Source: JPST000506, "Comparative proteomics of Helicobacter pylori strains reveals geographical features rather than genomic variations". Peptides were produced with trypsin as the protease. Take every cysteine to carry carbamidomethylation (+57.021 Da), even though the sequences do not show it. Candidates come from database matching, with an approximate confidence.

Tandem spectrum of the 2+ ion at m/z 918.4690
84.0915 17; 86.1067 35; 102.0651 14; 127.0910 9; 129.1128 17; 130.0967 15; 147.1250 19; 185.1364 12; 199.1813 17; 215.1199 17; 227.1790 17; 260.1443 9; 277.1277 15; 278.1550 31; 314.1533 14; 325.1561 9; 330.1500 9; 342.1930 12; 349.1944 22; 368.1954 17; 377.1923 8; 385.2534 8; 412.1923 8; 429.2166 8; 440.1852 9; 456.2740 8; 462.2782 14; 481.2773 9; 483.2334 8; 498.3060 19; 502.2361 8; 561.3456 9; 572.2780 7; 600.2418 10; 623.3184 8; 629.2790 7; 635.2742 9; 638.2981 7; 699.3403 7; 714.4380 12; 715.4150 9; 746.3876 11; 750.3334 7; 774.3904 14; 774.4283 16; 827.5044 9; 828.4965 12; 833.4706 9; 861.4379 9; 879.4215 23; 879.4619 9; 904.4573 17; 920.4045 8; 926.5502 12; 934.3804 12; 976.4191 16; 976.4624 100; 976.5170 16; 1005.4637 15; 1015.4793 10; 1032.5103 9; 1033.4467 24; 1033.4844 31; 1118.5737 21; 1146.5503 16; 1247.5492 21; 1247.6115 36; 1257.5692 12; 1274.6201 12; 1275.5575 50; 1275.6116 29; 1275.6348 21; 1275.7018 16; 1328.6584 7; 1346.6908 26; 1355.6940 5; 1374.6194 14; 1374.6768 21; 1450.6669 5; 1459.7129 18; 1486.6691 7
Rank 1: IIDRFESN(deam)GLEVIAMK [secure, 99%]
Formula: C81H134N20O26S
Calculated mass: 1834.9499 Da
Error: -14.4 ppm
Explained intensity: 41%
Bond coverage: 12 of 15
Source protein: Nucleoside diphosphate kinase (ndk, A0A3S3CJ94)
Order not shown by the fragments: F5-E6, M15-K16
Identified fragments:
976.4624  b8
1247.6115  a11
1033.4844  b9
278.1550  y2
1275.6116  b11
1346.6908  a12
349.1944  y3
1118.5737  a10
1374.6768  b12
498.3060  b4
227.1790  b2
199.1813  a2
129.1128  imm R
774.4283  b6
1146.5503  b10
462.2782  y4
1257.5692  b11-H2O
342.1930  b3
1015.4793  b9-H2O
481.2773  b4-NH3
561.3456  y5
861.4379  b7
260.1443  y2-H2O
638.2981  b11^2